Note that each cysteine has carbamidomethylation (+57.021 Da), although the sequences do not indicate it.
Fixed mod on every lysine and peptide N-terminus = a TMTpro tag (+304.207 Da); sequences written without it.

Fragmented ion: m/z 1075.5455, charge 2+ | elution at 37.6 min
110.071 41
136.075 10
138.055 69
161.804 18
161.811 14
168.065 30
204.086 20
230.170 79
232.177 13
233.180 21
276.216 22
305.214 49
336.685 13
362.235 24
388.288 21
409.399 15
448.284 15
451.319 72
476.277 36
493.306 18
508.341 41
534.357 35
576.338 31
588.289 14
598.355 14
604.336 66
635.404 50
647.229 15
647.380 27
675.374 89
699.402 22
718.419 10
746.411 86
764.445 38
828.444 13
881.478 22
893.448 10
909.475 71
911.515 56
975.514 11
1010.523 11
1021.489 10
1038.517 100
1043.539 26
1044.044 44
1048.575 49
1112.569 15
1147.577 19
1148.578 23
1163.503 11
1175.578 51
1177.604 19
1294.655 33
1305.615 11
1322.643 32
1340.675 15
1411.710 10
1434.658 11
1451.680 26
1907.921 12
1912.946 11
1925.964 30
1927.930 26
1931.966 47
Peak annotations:
- y1, 451.32
- y2, 598.36
- y3, 699.40
- y4, 828.44
- y5, 975.51
- y6, 1112.57
- b1, 362.24
- b2, 476.28
- b3, 604.34
- b4, 675.37
- b5, 746.41
- b6, 909.48
- b7, 1038.52
- b8, 1175.58
- b8²⁺, 588.29
- b9, 1322.64
- b10, 1451.68
- y2-CH4SO, 534.36
- y3-CH4SO, 635.40
- y4-CH4SO, 764.45
- y5-CH4SO, 911.52
- y6-CH4SO, 1048.58
- y8-CH4SO, 1340.68
- y9-CH4SO, 1411.71
- b7-NH3, 1021.49
- b9-NH3, 1305.62
- b10-NH3, 1434.66
- a2, 448.28
- a3, 576.34
- a4, 647.38
- a5, 718.42
- a6, 881.48
- a7, 1010.52
- a8, 1147.58
- a9, 1294.66
- precursor-CH4SO²⁺, 1043.54
- immonium H, 110.07
- immonium Y, 136.08
- whole tag, 305.21
- precursor-CH4SO²⁺ M+1, 1044.04
- a8 M+1, 1148.58
Shortlist:
1. GNQAAYEHFETM(+15.99)K	99%
Modifications: oxidation on M12
Elemental formula: C82[13C]14H146N20[15N]4O29S
Mass error: +0.2 ppm
Explained intensity: 71%
Bond coverage: 12 of 12
Protein match: Vinculin (VCL, P18206)
Organism: Homo sapiens
Peptide ends: one end was not made by the enzyme

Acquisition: The biological source of the sample is Homo sapiens. Conditions of this sample: strain: PC3; fraction: 7. The proteins underwent trypsin digestion. The peptide ions were fragmented by HCD; the mass spectrometer was Q Exactive.